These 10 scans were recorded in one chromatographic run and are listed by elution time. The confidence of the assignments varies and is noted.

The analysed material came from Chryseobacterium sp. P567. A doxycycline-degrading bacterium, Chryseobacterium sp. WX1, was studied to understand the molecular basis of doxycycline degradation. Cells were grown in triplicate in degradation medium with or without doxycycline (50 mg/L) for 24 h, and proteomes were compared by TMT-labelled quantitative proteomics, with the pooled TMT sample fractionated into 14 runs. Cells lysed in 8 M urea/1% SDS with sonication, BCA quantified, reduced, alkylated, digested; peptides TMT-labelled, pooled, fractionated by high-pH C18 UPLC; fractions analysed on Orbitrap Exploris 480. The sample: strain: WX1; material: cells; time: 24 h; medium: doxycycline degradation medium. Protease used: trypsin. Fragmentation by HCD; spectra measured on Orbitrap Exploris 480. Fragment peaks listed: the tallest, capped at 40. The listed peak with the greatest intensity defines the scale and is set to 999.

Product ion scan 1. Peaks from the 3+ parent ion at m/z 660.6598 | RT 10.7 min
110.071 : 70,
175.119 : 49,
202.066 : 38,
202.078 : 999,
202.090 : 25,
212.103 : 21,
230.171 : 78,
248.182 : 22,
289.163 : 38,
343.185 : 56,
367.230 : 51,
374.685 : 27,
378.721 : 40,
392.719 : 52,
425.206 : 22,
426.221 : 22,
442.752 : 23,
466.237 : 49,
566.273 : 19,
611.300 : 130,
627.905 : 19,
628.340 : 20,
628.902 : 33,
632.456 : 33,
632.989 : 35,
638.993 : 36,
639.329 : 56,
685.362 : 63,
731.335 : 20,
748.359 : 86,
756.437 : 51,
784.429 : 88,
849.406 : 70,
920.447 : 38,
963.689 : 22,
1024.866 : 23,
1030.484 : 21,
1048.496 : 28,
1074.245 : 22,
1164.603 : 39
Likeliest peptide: [TMT6plex]-HGFGGVM[Oxidation]QATHGQHNR isolated at M+1
Probability: 99%
Labelled peaks:
110.071 : 70 (imm. H),
175.119 : 49 (y1),
202.066 : 38 (n/a),
202.078 : 999 (n/a),
202.090 : 25 (n/a),
212.103 : 21 (n/a),
230.171 : 78 (whole tag),
248.182 : 22 (n/a),
289.163 : 38 (y2),
343.185 : 56 (b5^2+),
367.230 : 51 (b1),
374.685 : 27 (y6^2+),
378.721 : 40 (n/a),
392.719 : 52 (b6^2+),
425.206 : 22 (y7^2+),
426.221 : 22 (y3),
442.752 : 23 (n/a),
466.237 : 49 (b7^2+),
566.273 : 19 (n/a),
611.300 : 130 (y5),
627.905 : 19 (n/a),
628.340 : 20 (b4),
628.902 : 33 (n/a),
632.456 : 33 (n/a),
632.989 : 35 (n/a),
638.993 : 36 (precursor-64^3+),
639.329 : 56 (precursor-64^3+ 13C),
685.362 : 63 (b5),
731.335 : 20 (y6-17),
748.359 : 86 (y6),
756.437 : 51 (a6),
784.429 : 88 (b6),
849.406 : 70 (y7),
920.447 : 38 (y8),
963.689 : 22 (n/a),
1024.866 : 23 (n/a),
1030.484 : 21 (y9-18),
1048.496 : 28 (y9),
1074.245 : 22 (n/a),
1164.603 : 39 (n/a)

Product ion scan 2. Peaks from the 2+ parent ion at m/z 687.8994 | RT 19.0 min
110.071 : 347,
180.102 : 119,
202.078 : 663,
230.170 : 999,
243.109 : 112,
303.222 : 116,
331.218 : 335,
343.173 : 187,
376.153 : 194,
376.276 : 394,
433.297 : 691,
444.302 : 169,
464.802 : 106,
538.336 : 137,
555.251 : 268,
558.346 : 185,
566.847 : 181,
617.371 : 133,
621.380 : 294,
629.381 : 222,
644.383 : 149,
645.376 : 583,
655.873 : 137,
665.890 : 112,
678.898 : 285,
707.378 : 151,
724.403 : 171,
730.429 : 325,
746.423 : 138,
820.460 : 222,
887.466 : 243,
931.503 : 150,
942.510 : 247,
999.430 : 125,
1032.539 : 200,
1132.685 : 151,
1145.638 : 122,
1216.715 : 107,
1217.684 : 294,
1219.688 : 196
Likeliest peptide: [TMT6plex]-TINATPDGK[TMT6plex]
Probability: 90%
Labelled peaks:
110.071 : 347 (n/a),
180.102 : 119 (n/a),
202.078 : 663 (n/a),
230.170 : 999 (whole tag),
243.109 : 112 (n/a),
303.222 : 116 (a1),
331.218 : 335 (b1),
343.173 : 187 (n/a),
376.153 : 194 (n/a),
376.276 : 394 (y1),
433.297 : 691 (y2),
444.302 : 169 (b2),
464.802 : 106 (n/a),
538.336 : 137 (n/a),
555.251 : 268 (n/a),
558.346 : 185 (b3),
566.847 : 181 (n/a),
617.371 : 133 (n/a),
621.380 : 294 (n/a),
629.381 : 222 (b4),
644.383 : 149 (n/a),
645.376 : 583 (y4),
655.873 : 137 (n/a),
665.890 : 112 (n/a),
678.898 : 285 (precursor-18^2+),
707.378 : 151 (n/a),
724.403 : 171 (n/a),
730.429 : 325 (b5),
746.423 : 138 (y5),
820.460 : 222 (n/a),
887.466 : 243 (n/a),
931.503 : 150 (y7),
942.510 : 247 (b7),
999.430 : 125 (n/a),
1032.539 : 200 (n/a),
1132.685 : 151 (n/a),
1145.638 : 122 (n/a),
1216.715 : 107 (n/a),
1217.684 : 294 (n/a),
1219.688 : 196 (n/a)

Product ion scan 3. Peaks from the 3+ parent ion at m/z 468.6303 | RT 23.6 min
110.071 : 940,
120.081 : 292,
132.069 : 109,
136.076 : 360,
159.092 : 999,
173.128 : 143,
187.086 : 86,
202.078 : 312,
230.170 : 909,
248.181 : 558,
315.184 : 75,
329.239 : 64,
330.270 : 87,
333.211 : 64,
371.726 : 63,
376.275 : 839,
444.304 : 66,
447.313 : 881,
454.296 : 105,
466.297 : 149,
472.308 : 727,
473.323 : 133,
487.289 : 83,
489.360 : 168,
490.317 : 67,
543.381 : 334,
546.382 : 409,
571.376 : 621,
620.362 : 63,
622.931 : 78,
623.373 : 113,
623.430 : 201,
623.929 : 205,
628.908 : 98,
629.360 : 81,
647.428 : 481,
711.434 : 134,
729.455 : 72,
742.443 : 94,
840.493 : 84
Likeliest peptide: K[TMT6plex]NVWTVAK[TMT6plex]
Probability: 80%
Close rivals: [TMT6plex]-KNVWTVAK[TMT6plex] (15%)
Same sequence; the site is what is uncertain.
Labelled peaks, taking the likeliest candidate:
110.071 : 940 (n/a),
120.081 : 292 (n/a),
132.069 : 109 (n/a),
136.076 : 360 (n/a),
159.092 : 999 (imm. W),
173.128 : 143 (n/a),
187.086 : 86 (n/a),
202.078 : 312 (n/a),
230.170 : 909 (whole tag),
248.181 : 558 (n/a),
315.184 : 75 (n/a),
329.239 : 64 (n/a),
330.270 : 87 (a1),
333.211 : 64 (n/a),
371.726 : 63 (n/a),
376.275 : 839 (y1),
444.304 : 66 (n/a),
447.313 : 881 (y2),
454.296 : 105 (b2-18),
466.297 : 149 (n/a),
472.308 : 727 (b2),
473.323 : 133 (n/a),
487.289 : 83 (n/a),
489.360 : 168 (n/a),
490.317 : 67 (n/a),
543.381 : 334 (a3),
546.382 : 409 (y3),
571.376 : 621 (b3),
620.362 : 63 (n/a),
622.931 : 78 (n/a),
623.373 : 113 (n/a),
623.430 : 201 (n/a),
623.929 : 205 (n/a),
628.908 : 98 (n/a),
629.360 : 81 (n/a),
647.428 : 481 (y4),
711.434 : 134 (n/a),
729.455 : 72 (n/a),
742.443 : 94 (n/a),
840.493 : 84 (b5-18)

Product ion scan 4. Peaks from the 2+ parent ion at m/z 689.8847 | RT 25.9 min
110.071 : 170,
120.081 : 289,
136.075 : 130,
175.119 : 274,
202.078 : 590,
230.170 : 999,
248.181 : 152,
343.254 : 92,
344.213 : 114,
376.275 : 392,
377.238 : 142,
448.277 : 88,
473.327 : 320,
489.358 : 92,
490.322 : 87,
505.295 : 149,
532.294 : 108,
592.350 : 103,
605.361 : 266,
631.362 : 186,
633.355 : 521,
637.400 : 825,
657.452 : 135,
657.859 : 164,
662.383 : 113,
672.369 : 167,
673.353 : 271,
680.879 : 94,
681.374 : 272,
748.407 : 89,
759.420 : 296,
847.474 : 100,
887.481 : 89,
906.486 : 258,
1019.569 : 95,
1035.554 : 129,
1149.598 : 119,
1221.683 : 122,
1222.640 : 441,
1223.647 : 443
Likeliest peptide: [TMT6plex]-NSTVQFLANR
Probability: 99%
Labelled peaks:
110.071 : 170 (n/a),
120.081 : 289 (imm. F),
136.075 : 130 (n/a),
175.119 : 274 (y1),
202.078 : 590 (n/a),
230.170 : 999 (whole tag),
248.181 : 152 (n/a),
343.254 : 92 (n/a),
344.213 : 114 (b1),
376.275 : 392 (n/a),
377.238 : 142 (n/a),
448.277 : 88 (n/a),
473.327 : 320 (n/a),
489.358 : 92 (n/a),
490.322 : 87 (n/a),
505.295 : 149 (n/a),
532.294 : 108 (b3),
592.350 : 103 (n/a),
605.361 : 266 (n/a),
631.362 : 186 (b4),
633.355 : 521 (n/a),
637.400 : 825 (n/a),
657.452 : 135 (n/a),
657.859 : 164 (n/a),
662.383 : 113 (n/a),
672.369 : 167 (n/a),
673.353 : 271 (n/a),
680.879 : 94 (precursor-18^2+),
681.374 : 272 (precursor-17^2+),
748.407 : 89 (y6),
759.420 : 296 (b5),
847.474 : 100 (y7),
887.481 : 89 (n/a),
906.486 : 258 (b6),
1019.569 : 95 (b7),
1035.554 : 129 (y9),
1149.598 : 119 (n/a),
1221.683 : 122 (n/a),
1222.640 : 441 (n/a),
1223.647 : 443 (n/a)

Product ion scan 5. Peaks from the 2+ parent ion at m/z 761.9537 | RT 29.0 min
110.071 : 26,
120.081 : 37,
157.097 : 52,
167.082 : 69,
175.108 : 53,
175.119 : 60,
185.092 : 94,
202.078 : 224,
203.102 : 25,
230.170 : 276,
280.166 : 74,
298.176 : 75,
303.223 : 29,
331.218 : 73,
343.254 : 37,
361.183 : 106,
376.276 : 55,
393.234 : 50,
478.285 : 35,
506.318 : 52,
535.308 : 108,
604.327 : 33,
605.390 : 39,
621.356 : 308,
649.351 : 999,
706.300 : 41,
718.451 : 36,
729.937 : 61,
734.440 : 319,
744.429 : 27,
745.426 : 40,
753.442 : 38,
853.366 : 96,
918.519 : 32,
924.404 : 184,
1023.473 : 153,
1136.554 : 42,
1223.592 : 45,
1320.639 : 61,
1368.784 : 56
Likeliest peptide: [TMT6plex]-YLVINNSNK[TMT6plex]
Probability: 55%
Close rivals: [TMT6plex]-IYVEREQK[TMT6plex] (15%)
The evidence is split between these peptides.
Labelled peaks, taking the likeliest candidate:
110.071 : 26 (n/a),
120.081 : 37 (n/a),
157.097 : 52 (n/a),
167.082 : 69 (n/a),
175.108 : 53 (n/a),
175.119 : 60 (n/a),
185.092 : 94 (n/a),
202.078 : 224 (n/a),
203.102 : 25 (n/a),
230.170 : 276 (whole tag),
280.166 : 74 (n/a),
298.176 : 75 (n/a),
303.223 : 29 (n/a),
331.218 : 73 (n/a),
343.254 : 37 (n/a),
361.183 : 106 (n/a),
376.276 : 55 (y1),
393.234 : 50 (b1),
478.285 : 35 (n/a),
506.318 : 52 (b2),
535.308 : 108 (n/a),
604.327 : 33 (n/a),
605.390 : 39 (b3),
621.356 : 308 (n/a),
649.351 : 999 (n/a),
706.300 : 41 (n/a),
718.451 : 36 (n/a),
729.937 : 61 (n/a),
734.440 : 319 (n/a),
744.429 : 27 (n/a),
745.426 : 40 (n/a),
753.442 : 38 (precursor-17^2+),
853.366 : 96 (n/a),
918.519 : 32 (y6),
924.404 : 184 (n/a),
1023.473 : 153 (n/a),
1136.554 : 42 (n/a),
1223.592 : 45 (n/a),
1320.639 : 61 (n/a),
1368.784 : 56 (n/a)

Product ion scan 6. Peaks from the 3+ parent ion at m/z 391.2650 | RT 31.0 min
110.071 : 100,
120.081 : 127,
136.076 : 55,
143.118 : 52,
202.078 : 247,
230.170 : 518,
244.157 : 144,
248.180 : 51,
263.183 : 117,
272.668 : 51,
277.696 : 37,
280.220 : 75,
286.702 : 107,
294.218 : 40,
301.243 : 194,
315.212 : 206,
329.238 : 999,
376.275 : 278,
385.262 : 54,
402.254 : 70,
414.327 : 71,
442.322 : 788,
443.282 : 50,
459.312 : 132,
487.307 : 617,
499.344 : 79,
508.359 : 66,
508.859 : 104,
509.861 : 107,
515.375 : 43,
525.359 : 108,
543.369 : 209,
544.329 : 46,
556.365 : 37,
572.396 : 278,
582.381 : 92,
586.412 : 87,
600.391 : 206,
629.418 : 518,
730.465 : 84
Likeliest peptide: [TMT6plex]-VLTGLT[Dehydrated]K[TMT6plex]
Probability: 90%
Labelled peaks:
110.071 : 100 (n/a),
120.081 : 127 (n/a),
136.076 : 55 (n/a),
143.118 : 52 (n/a),
202.078 : 247 (n/a),
230.170 : 518 (whole tag),
244.157 : 144 (n/a),
248.180 : 51 (n/a),
263.183 : 117 (n/a),
272.668 : 51 (n/a),
277.696 : 37 (y3-18^2+),
280.220 : 75 (n/a),
286.702 : 107 (y3^2+),
294.218 : 40 (n/a),
301.243 : 194 (a1),
315.212 : 206 (y4^2+),
329.238 : 999 (b1),
376.275 : 278 (y1),
385.262 : 54 (precursor-18^3+),
402.254 : 70 (n/a),
414.327 : 71 (a2),
442.322 : 788 (b2),
443.282 : 50 (n/a),
459.312 : 132 (y2),
487.307 : 617 (n/a),
499.344 : 79 (n/a),
508.359 : 66 (n/a),
508.859 : 104 (n/a),
509.861 : 107 (n/a),
515.375 : 43 (a3),
525.359 : 108 (b3-18),
543.369 : 209 (b3),
544.329 : 46 (n/a),
556.365 : 37 (n/a),
572.396 : 278 (y3),
582.381 : 92 (b4-18),
586.412 : 87 (n/a),
600.391 : 206 (b4),
629.418 : 518 (y4),
730.465 : 84 (y5)

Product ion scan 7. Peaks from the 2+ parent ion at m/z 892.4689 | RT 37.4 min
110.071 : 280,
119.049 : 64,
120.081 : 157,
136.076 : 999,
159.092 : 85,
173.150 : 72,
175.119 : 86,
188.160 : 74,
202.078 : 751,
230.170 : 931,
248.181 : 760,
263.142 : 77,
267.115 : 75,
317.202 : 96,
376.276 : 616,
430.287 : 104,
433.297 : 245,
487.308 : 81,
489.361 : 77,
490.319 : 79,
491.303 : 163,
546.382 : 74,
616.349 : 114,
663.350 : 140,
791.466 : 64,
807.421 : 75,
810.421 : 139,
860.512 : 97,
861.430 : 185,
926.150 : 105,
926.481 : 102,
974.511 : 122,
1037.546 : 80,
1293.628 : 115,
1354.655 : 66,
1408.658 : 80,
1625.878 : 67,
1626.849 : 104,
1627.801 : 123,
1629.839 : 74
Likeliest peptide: [TMT6plex]-SLGEMNIFGDDK[TMT6plex]
Probability: 99%
Labelled peaks:
110.071 : 280 (n/a),
119.049 : 64 (n/a),
120.081 : 157 (imm. F),
136.076 : 999 (n/a),
159.092 : 85 (n/a),
173.150 : 72 (n/a),
175.119 : 86 (n/a),
188.160 : 74 (n/a),
202.078 : 751 (n/a),
230.170 : 931 (whole tag),
248.181 : 760 (n/a),
263.142 : 77 (n/a),
267.115 : 75 (n/a),
317.202 : 96 (b1),
376.276 : 616 (y1),
430.287 : 104 (b2),
433.297 : 245 (n/a),
487.308 : 81 (b3),
489.361 : 77 (n/a),
490.319 : 79 (n/a),
491.303 : 163 (y2),
546.382 : 74 (n/a),
616.349 : 114 (b4),
663.350 : 140 (y4),
791.466 : 64 (n/a),
807.421 : 75 (n/a),
810.421 : 139 (y5),
860.512 : 97 (n/a),
861.430 : 185 (b6),
926.150 : 105 (n/a),
926.481 : 102 (n/a),
974.511 : 122 (b7),
1037.546 : 80 (y7),
1293.628 : 115 (b10),
1354.655 : 66 (y10),
1408.658 : 80 (b11),
1625.878 : 67 (n/a),
1626.849 : 104 (n/a),
1627.801 : 123 (n/a),
1629.839 : 74 (n/a)

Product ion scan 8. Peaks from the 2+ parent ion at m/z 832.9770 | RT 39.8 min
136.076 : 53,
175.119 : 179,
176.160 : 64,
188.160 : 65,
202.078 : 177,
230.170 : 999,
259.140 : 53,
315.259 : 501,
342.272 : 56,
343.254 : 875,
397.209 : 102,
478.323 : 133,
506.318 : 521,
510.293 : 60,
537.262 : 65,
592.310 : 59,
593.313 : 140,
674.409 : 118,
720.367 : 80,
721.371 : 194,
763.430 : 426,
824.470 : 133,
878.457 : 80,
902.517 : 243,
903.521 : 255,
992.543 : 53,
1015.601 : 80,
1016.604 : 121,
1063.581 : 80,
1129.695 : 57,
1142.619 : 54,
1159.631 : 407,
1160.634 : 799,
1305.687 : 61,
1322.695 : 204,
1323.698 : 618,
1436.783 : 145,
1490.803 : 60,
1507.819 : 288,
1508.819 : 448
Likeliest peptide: unknown

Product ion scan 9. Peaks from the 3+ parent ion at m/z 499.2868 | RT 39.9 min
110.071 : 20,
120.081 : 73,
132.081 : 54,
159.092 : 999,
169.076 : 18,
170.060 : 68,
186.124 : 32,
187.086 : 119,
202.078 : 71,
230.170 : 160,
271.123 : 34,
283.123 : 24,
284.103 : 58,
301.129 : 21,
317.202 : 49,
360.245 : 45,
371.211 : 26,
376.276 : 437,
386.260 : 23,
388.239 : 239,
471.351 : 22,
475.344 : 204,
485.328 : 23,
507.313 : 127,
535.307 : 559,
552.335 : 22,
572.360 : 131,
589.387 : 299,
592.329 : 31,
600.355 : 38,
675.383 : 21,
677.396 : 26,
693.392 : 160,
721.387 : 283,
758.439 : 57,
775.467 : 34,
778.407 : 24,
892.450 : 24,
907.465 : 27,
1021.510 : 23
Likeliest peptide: [TMT6plex]-SAFWWNVK[TMT6plex]
Probability: 99%
Labelled peaks:
110.071 : 20 (n/a),
120.081 : 73 (imm. F),
132.081 : 54 (n/a),
159.092 : 999 (imm. W),
169.076 : 18 (n/a),
170.060 : 68 (n/a),
186.124 : 32 (n/a),
187.086 : 119 (n/a),
202.078 : 71 (n/a),
230.170 : 160 (whole tag),
271.123 : 34 (n/a),
283.123 : 24 (n/a),
284.103 : 58 (n/a),
301.129 : 21 (int WN),
317.202 : 49 (b1),
360.245 : 45 (a2),
371.211 : 26 (n/a),
376.276 : 437 (y1),
386.260 : 23 (n/a),
388.239 : 239 (b2),
471.351 : 22 (n/a),
475.344 : 204 (y2),
485.328 : 23 (n/a),
507.313 : 127 (a3),
535.307 : 559 (b3),
552.335 : 22 (n/a),
572.360 : 131 (y3-17),
589.387 : 299 (y3),
592.329 : 31 (n/a),
600.355 : 38 (n/a),
675.383 : 21 (n/a),
677.396 : 26 (n/a),
693.392 : 160 (a4),
721.387 : 283 (b4),
758.439 : 57 (y4-17),
775.467 : 34 (y4),
778.407 : 24 (n/a),
892.450 : 24 (n/a),
907.465 : 27 (b5),
1021.510 : 23 (b6)

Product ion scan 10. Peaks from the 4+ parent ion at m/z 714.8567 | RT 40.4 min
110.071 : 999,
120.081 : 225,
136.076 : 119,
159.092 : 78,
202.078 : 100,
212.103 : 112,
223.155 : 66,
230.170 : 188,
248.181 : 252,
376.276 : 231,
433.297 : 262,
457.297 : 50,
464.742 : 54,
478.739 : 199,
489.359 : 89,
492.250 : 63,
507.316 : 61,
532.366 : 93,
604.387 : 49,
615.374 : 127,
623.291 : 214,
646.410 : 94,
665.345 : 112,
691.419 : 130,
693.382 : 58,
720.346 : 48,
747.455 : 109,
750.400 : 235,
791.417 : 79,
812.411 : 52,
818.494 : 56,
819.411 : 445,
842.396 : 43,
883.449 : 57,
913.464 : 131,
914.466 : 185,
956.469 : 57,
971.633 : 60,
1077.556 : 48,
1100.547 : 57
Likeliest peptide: [TMT6plex]-SAYNFANTFSAVYDDGNVSDIK[TMT6plex]
Probability: 90%
Labelled peaks:
110.071 : 999 (n/a),
120.081 : 225 (imm. F),
136.076 : 119 (imm. Y),
159.092 : 78 (n/a),
202.078 : 100 (n/a),
212.103 : 112 (n/a),
223.155 : 66 (n/a),
230.170 : 188 (whole tag),
248.181 : 252 (n/a),
376.276 : 231 (y1),
433.297 : 262 (n/a),
457.297 : 50 (n/a),
464.742 : 54 (n/a),
478.739 : 199 (n/a),
489.359 : 89 (y2),
492.250 : 63 (n/a),
507.316 : 61 (n/a),
532.366 : 93 (n/a),
604.387 : 49 (y3),
615.374 : 127 (n/a),
623.291 : 214 (n/a),
646.410 : 94 (n/a),
665.345 : 112 (b4),
691.419 : 130 (y4),
693.382 : 58 (n/a),
720.346 : 48 (n/a),
747.455 : 109 (n/a),
750.400 : 235 (n/a),
791.417 : 79 (n/a),
812.411 : 52 (b5),
818.494 : 56 (n/a),
819.411 : 445 (n/a),
842.396 : 43 (n/a),
883.449 : 57 (b6),
913.464 : 131 (n/a),
914.466 : 185 (n/a),
956.469 : 57 (n/a),
971.633 : 60 (n/a),
1077.556 : 48 (n/a),
1100.547 : 57 (n/a)